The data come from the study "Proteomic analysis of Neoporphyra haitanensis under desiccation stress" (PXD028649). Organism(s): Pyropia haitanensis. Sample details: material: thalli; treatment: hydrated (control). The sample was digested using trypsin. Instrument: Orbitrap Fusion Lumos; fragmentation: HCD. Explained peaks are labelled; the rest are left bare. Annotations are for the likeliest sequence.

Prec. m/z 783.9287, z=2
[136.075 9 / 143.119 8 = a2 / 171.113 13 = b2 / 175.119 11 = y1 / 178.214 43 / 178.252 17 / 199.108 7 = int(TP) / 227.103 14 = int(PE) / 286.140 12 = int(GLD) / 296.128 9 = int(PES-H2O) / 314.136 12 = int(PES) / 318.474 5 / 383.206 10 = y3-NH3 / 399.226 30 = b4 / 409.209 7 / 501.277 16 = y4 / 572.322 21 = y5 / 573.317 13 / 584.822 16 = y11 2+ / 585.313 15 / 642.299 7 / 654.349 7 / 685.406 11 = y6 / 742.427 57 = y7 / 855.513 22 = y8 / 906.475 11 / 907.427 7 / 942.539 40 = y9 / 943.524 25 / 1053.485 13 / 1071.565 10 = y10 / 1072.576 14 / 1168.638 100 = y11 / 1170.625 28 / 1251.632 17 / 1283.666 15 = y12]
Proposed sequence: IGLDPESLGLATPQR, 0.99
Mods: none | Molecular formula: C68H115N19O23 | Precursor error: +1.0 ppm | Neutral mass: 1565.843 Da